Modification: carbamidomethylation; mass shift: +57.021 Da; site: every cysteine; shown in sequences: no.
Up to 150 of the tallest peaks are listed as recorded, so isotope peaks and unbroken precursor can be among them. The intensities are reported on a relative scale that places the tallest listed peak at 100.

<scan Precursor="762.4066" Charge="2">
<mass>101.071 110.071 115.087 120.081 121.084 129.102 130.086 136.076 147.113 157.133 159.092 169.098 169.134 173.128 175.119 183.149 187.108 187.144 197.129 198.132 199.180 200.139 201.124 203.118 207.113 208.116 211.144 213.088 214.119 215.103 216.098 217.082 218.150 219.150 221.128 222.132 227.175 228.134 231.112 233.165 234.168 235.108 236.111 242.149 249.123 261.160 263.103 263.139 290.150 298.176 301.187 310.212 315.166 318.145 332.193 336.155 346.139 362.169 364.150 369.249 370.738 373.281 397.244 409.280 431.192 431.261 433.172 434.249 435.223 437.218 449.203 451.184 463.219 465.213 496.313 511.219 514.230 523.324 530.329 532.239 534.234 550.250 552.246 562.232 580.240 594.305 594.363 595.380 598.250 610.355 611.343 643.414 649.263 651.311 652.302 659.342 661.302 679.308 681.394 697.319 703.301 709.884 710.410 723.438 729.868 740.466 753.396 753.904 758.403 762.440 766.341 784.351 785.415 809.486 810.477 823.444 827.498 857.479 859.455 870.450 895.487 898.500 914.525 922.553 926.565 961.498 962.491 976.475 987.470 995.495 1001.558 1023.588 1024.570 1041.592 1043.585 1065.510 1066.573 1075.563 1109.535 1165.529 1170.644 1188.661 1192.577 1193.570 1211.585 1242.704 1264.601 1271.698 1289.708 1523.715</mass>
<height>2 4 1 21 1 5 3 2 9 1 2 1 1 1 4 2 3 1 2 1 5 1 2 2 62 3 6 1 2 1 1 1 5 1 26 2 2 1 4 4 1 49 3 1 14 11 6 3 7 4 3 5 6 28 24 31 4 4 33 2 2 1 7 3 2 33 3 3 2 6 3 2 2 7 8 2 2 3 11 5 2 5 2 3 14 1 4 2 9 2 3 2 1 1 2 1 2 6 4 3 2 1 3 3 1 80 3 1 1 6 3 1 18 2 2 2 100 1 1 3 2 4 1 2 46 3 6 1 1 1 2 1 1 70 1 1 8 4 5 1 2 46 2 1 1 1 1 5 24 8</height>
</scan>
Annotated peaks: 147.113 y1, 218.150 y2, 332.193 y3, 431.261 y4, 530.329 y5, 643.414 y6, 740.466 y7, 370.738 y7(2+), 827.498 y8, 926.565 y9, 1041.592 y10, 1188.661 y11, 1289.708 y12, 235.108 b2, 336.155 b3, 598.250 b5, 697.319 b6, 784.351 b7, 129.102 y1-H2O, 130.086 y1-NH3, 200.139 y2-H2O, 201.124 y2-NH3, 315.166 y3-NH3, 723.438 y7-NH3, 809.486 y8-H2O, 810.477 y8-NH3, 1023.588 y10-H2O, 1024.570 y10-NH3, 1170.644 y11-H2O, 1271.698 y12-H2O, 709.884 y13-H2O(2+), 318.145 b3-H2O, 465.213 b4-H2O, 580.240 b5-H2O, 679.308 b6-H2O, 766.341 b7-H2O, 976.475 b9-H2O, 207.113 a2, 753.396 precursor-H2O(2+), 169.098 VS-H2O internal, 183.149 PL-CO internal, 187.108 VS internal, 211.144 PL internal, 214.119 VN internal, 215.103 DV internal, 221.128 FT-CO internal, 231.112 FT-H2O internal, 249.123 FT internal, 263.103 FD internal, 298.176 SPL internal, 310.212 PLV internal, 346.139 TFD-H2O internal, 362.169 FDV internal, 364.150 TFD internal, 397.244 VSPL internal, 409.280 PLVV internal, 449.203 FDVS internal, 463.219 TFDV internal, 511.219 FTFD internal, 523.324 PLVVN internal, 594.363 PLVVNA internal, 120.081 F immonium, 121.084 F immonium isotope, 208.116 a2 isotope, 222.132 FT-CO internal isotope, 236.111 b2 isotope, 753.904 precursor-H2O(2+) isotope
Proposed sequence: SFTFDVSPLVVNAK (99%)
Modified residues: none; Calculated monoisotopic mass: 1522.8031 Da; Error: -2.9 ppm; Residues whose order the peaks leave open: S1-F2

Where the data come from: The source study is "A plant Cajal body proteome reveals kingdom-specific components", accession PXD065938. The sample was sourced from Nicotiana benthamiana. Experimental condition: material: leaf nuclear fractions and isolated Cajal bodies; extract: fluorescence-activated sorted nuclei and particles, crosslink reversed; method: label-free, Orbitrap Exploris 480, top20 HCD; pooled peak list. The digesting enzyme was trypsin. Charge deconvolution was applied to those fragments whose charge was readable.